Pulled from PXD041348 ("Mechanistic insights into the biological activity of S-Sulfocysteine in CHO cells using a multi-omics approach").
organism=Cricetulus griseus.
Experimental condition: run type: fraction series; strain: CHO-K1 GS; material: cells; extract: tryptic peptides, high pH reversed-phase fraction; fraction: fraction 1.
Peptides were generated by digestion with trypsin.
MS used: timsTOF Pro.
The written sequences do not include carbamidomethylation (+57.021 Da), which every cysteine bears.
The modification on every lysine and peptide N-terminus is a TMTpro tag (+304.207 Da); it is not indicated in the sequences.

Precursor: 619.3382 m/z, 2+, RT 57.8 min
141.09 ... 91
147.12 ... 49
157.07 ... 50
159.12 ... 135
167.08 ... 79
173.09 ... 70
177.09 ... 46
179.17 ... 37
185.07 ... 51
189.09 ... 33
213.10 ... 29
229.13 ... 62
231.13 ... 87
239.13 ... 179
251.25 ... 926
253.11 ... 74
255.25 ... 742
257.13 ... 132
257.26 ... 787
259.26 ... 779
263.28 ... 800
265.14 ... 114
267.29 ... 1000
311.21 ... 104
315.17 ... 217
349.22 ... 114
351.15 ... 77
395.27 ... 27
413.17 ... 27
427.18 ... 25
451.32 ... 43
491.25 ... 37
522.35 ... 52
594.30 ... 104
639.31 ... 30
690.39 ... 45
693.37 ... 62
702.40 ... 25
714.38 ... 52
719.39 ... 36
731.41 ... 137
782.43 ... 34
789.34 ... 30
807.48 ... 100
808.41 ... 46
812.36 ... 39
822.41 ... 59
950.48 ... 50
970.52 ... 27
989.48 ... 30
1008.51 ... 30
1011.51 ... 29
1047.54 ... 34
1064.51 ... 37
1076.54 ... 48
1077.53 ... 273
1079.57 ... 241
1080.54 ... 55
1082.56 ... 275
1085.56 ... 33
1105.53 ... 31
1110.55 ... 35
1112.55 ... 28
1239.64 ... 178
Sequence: SDSVEQLR
Match confidence: 70%
Also possible: other, probability 30%
Precursor neutral mass: 1236.662 Da
Annotation:
  594.30 b3
  693.37 b4
  714.38 y6-NH3
  731.41 y6
  822.41 b5
  950.48 b6